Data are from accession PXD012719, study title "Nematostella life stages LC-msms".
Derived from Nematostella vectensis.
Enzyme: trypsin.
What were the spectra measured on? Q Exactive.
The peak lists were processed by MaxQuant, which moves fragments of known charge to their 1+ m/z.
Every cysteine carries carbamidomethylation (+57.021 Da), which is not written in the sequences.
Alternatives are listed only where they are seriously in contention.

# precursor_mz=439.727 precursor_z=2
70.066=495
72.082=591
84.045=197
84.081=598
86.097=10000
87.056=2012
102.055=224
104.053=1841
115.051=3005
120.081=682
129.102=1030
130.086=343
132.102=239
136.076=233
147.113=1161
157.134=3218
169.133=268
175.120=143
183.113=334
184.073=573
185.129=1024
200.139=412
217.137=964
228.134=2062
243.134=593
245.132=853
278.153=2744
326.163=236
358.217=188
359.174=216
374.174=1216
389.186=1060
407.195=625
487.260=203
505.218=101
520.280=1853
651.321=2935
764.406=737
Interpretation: [+43.0058]-ALMLEMK
Conf.: 85%
Modifications: carbamylation on the N-terminus; Formula: C37H67N9O11S2; Calculated mass: 877.4401 Da; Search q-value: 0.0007; Species: Nematostella vectensis; Order taken from the database: none
Peak identities:
imm E-H2O	84.045
imm K-NH3	84.081
imm L/I	86.097
a(1)+	87.056
imm E	102.055
imm M	104.053
b(1)+	115.051
y(1)-H2O+	129.102
y(1)-NH3+	130.086
y(1)+	147.113
a(2)+	200.139
int LM-CO	217.137
b(2)+	228.134
int LE	243.134
int LM	245.132
y(2)+	278.153
y(5)++	326.163
int LML	358.217
b(3)+	359.174
int MLE	374.174
y(3)-H2O+	389.186
y(3)+	407.195
int LMLE	487.260
int MLEM	505.218
y(4)+	520.280
y(5)+	651.321
y(6)+	764.406